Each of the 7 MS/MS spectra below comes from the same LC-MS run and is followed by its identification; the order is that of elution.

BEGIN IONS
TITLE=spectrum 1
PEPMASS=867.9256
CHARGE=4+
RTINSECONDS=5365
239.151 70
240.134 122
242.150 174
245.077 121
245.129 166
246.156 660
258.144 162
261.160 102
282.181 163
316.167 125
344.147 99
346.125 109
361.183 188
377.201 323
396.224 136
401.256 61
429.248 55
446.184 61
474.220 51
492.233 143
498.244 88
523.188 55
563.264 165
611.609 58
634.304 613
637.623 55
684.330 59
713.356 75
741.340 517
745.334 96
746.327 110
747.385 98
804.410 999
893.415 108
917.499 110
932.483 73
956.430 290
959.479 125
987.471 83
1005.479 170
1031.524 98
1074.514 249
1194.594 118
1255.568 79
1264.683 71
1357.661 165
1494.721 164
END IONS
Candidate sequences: {"FPALNTSIDDSTDEVIQKHYYNIGIAADTEK": "99%"}
Mods: none; Explained intensity: 62%; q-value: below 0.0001
Fragment matches: 242.150 int. IQ | 245.077 int. DE | 245.129 b2 | 258.144 y2-18 | 282.181 int. PAL | 316.167 b3 | 344.147 int. IDD | 346.125 int. TDE | 377.201 y3 | 396.224 int. PALN | 401.256 a4 | 429.248 b4 | 474.220 y4-18 | 492.233 y4 | 563.264 y5 | 634.304 y6 | 713.356 b7-18 | 747.385 y7 | 804.410 y8 | 917.499 y9 | 932.483 y16^2 | 959.479 b9 | 1031.524 y10 | 1074.514 b10 | 1194.594 y11 | 1357.661 y12 | 1494.721 y13
Looks chimeric with: IFTDHMFIMDYTESQGWHDAR, charge 3, m/z 867.38; its peaks: 246.156 y2 | 261.160 b2 | 361.183 y3 | 498.244 y4 | 741.340 y6 | 745.334 b6 | 956.430 y8 | 1005.479 b8

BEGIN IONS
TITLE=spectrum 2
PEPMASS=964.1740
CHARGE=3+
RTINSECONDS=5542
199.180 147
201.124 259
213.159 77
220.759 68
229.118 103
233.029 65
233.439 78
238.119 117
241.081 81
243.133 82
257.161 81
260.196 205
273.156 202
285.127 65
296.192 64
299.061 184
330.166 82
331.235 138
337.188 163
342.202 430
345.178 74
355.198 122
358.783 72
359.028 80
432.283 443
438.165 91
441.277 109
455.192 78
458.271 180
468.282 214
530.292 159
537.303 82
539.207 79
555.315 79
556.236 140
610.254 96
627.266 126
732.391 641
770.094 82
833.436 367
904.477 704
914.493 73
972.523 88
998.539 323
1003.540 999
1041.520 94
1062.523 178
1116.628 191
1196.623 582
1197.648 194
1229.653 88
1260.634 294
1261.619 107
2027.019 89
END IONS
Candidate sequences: {"VSASGKPGTVLSLEEDGFIVATGNETAIK": "90%"}
Mods: none; Explained intensity: 46%; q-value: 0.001
Fragment matches: 260.196 y2 | 273.156 int. SGK | 330.166 int. SLE | 331.235 y3 | 345.178 b4 | 355.198 int. PGTV | 432.283 y4 | 468.282 int. PGTVL | 530.292 b6 | 555.315 int. PGTVLS | 732.391 y7 | 833.436 y8 | 904.477 y9 | 1003.540 y10 | 1116.628 y11

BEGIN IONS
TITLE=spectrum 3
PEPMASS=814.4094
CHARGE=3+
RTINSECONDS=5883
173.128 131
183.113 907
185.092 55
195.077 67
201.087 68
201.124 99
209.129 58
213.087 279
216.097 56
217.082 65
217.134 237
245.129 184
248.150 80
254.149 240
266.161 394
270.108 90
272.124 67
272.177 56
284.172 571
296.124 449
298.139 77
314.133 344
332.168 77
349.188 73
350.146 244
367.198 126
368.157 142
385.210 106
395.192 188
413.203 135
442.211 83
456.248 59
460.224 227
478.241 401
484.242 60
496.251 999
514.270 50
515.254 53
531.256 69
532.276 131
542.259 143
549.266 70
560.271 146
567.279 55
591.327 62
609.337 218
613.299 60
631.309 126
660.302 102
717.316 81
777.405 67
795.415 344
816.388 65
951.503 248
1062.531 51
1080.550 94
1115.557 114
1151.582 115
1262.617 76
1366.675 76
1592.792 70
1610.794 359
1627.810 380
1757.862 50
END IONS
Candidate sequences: {"VTAPDTVFPFSQAEGVWLPDHK": "99%"}
Mods: none; Explained intensity: 75%; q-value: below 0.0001
Fragment matches: 173.128 a2 | 183.113 b2-18 | 185.092 int. PD-28 | 201.087 int. AE | 201.124 b2 | 213.087 int. PD | 216.097 int. SQ | 217.082 int. DT | 217.134 int. FP-28 | 245.129 int. FP | 254.149 b3-18 | 266.161 y2-18 | 284.172 y2 | 296.124 int. PDT-18 | 314.133 int. PDT | 350.146 int. PDH | 413.203 int. PDTV | 456.248 a5 | 478.241 y4-18 | 484.242 b5 | 496.251 y4 | 531.256 int. PFSQA | 560.271 int. PDTVF | 567.279 b6-18 | 591.327 y5-18 | 609.337 y5 | 660.302 int. PFSQAE | 777.405 y6-18 | 795.415 y6 | 951.503 y8 | 1062.531 y9-18 | 1080.550 y9 | 1151.582 y10 | 1262.617 y11-17 | 1366.675 y12 | 1592.792 y14-18 | 1610.794 y14 | 1757.862 y15

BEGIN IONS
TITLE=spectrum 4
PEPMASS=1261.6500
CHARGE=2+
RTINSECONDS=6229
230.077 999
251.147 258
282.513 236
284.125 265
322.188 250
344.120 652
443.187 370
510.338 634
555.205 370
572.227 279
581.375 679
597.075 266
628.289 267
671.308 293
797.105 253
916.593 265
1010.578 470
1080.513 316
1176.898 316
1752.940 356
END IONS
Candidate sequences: {"NDNVEVVAINDLTDANMLAHLLK": "90%"}
Mods: none; Explained intensity: 68%; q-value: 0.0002
Fragment matches: 230.077 b2 | 251.147 int. HL | 322.188 int. LAH | 344.120 b3 | 443.187 b4 | 510.338 y4 | 555.205 b5-17 | 572.227 b5 | 581.375 y5 | 1010.578 y9 | 1752.940 y16

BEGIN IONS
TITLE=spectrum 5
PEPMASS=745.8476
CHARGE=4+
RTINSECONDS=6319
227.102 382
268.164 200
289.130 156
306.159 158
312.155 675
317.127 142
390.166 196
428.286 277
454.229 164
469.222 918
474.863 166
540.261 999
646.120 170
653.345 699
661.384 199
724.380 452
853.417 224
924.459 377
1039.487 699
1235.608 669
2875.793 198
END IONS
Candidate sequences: {"ATIANMAPEYGATCGFFPVDAEALAYMR": "90%"}
Mods: none; Explained intensity: 88%; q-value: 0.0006
Fragment matches: 227.102 int. PE | 268.164 b3-18 | 289.130 y2-17 | 306.159 y2 | 312.155 int. PVD | 317.127 int. ANM | 390.166 int. PEY | 454.229 b5-17 | 469.222 y3 | 540.261 y4 | 653.345 y5 | 724.380 y6 | 853.417 y7 | 924.459 y8 | 1039.487 y9 | 1235.608 y11

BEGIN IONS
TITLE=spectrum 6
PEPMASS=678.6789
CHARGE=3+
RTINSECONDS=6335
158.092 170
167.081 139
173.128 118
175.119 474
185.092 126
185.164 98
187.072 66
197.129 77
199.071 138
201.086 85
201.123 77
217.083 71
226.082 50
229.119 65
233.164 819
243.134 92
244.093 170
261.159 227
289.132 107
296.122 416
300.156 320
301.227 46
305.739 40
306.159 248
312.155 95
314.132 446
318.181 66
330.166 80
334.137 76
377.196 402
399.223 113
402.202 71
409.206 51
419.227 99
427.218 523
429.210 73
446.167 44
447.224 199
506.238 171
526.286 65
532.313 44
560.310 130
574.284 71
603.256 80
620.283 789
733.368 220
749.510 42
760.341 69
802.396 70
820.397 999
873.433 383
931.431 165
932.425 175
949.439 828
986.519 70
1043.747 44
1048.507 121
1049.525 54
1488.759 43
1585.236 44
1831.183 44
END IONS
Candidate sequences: {"FIGEIPSELVESLNEAMR": "99%"}
Mods: none; Explained intensity: 89%; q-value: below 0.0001
Fragment matches: 158.092 y1-17 | 167.081 int. PS-18 | 173.128 int. SL-28 | 175.119 y1 | 185.092 int. PS | 187.072 int. GE | 199.071 int. SE-18 | 201.086 int. EA | 201.123 int. SL | 217.083 int. SE | 226.082 int. NE-18 | 229.119 int. VE | 233.164 a2 | 243.134 int. EI | 244.093 int. NE | 261.159 b2 | 289.132 y2-17 | 296.122 int. PSE-18 | 300.156 int. IGE | 306.159 y2 | 312.155 int. SEL-18 | 314.132 int. PSE | 318.181 b3 | 330.166 int. SEL | 377.196 y3 | 419.227 a4 | 427.218 int. EIPS | 429.210 b4-18 | 446.167 int. NEAM | 447.224 b4 | 506.238 y4 | 526.286 int. PSELV | 532.313 a5 | 560.310 b5 | 603.256 y5-17 | 620.283 y5 | 733.368 y6 | 820.397 y7 | 873.433 b8 | 931.431 y8-18 | 949.439 y8 | 986.519 b9 | 1048.507 y9

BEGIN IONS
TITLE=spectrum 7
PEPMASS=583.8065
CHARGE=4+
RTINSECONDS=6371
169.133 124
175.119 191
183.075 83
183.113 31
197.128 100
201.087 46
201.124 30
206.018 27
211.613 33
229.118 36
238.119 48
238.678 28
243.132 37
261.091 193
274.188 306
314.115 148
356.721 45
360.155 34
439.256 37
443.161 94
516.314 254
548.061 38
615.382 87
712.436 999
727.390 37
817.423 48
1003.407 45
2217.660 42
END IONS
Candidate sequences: {"EAMEVFDQALKNIMPVLEVR": "90%"}
Mods: none; Explained intensity: 87%; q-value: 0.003
Fragment matches: 169.133 int. PV-28 | 175.119 y1 | 183.075 b2-18 | 197.128 int. PV | 201.087 b2 | 201.124 int. EV-28 | 229.118 int. EV | 243.132 int. LE | 261.091 int. ME | 274.188 y2 | 314.115 b3-18 | 356.721 y6^2 | 439.256 int. PVLE | 443.161 b4-18 | 516.314 y4 | 615.382 y5 | 712.436 y6

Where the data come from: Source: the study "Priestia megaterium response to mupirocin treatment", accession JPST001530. Sample species: Priestia megaterium NBRC 15308 = ATCC 14581. Recorded for this sample: strain: NBRC 15308 (ATCC 14581). The proteins were cleaved with trypsin. The measurements were made on Q Exactive.